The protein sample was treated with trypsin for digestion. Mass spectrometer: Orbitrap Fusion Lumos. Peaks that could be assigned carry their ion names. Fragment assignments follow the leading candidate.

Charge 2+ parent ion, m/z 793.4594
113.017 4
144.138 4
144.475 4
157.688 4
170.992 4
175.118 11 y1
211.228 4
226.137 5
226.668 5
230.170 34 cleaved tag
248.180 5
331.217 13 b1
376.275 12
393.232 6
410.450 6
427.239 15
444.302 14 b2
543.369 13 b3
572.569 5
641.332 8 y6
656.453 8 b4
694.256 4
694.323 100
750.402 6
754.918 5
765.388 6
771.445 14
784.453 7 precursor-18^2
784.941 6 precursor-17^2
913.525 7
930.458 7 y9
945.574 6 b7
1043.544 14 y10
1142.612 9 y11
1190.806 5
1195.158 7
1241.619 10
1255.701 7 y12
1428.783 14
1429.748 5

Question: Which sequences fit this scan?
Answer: (tmt)-TLVLTSTPASPNR, probability 0.99

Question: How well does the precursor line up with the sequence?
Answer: The theoretical m/z is 793.4592, which gives an error of +0.3 ppm.